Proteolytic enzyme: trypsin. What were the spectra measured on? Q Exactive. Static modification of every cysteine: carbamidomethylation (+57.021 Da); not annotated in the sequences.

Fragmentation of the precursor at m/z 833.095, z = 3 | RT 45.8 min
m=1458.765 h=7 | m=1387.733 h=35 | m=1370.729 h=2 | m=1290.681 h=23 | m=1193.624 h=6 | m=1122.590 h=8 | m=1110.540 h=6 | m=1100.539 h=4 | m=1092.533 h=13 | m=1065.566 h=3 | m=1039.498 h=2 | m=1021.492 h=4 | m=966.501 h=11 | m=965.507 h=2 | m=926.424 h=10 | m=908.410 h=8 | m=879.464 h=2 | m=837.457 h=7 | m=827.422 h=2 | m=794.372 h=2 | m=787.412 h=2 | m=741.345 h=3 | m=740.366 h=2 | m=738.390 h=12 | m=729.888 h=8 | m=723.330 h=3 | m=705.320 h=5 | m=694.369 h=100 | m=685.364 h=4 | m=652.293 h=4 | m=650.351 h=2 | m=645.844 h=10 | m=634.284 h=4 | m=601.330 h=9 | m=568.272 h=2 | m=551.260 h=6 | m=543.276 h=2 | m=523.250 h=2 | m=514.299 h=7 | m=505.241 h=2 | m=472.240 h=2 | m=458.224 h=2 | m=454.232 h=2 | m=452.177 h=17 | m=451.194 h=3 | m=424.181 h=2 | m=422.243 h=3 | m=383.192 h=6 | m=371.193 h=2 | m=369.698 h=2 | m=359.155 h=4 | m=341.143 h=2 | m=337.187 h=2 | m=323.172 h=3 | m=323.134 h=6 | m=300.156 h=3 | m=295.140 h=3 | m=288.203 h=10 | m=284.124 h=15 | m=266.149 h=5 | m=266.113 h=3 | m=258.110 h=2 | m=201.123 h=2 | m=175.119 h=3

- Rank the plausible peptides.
  - QGPGEVTAADIAPPAGVEVHSPELR	99%

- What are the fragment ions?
  694.369: y13(2+) | 1387.733: y13 | 1290.681: y12 | 452.177: b5-NH3 | 284.124: internal PGE | 1092.533: b12-H2O | 738.390: y6 | 966.501: y8 | 645.844: y12(2+) | 288.203: y2 | 926.424: b10 | 601.330: y5 | 1122.590: y10 | 908.410: b10-H2O | 729.888: y14(2+) | 837.457: y7 | 1458.765: y14 | 514.299: y4 | 1110.540: b12 | 323.134: b4-NH3 | 383.192: internal PGEV | 1193.624: y11 | 266.149: internal APP | 1021.492: b11-H2O | 685.364: y13-H2O(2+) | 359.155: internal TAAD | 652.293: b7-NH3 | 266.113: b3-NH3 | 323.172: internal PPAG | 451.194: b5-H2O | 1065.566: y9 | 300.156: internal ADI | 723.330: b8-NH3 | 175.119: y1 | 965.507: y19(2+) | 454.232: internal PAGVE | 371.193: internal AADI | 568.272: b6 | 201.123: internal VT | 258.110: internal AAD | 341.143: internal GPGE | 1039.498: b11 | 794.372: b9-NH3 | 337.187: internal APPA | 369.698: y6(2+) | 879.464: y17(2+) | 827.422: precursor-NH3(3+)

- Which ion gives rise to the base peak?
  The signal at m/z 694.369 corresponds to y13(2+), namely the last 13 residues (PPAGVEVHSPELR), charge 2+.

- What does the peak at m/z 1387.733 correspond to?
  m/z 1387.733 represents y13, namely the last 13 residues (PPAGVEVHSPELR), charge 1+.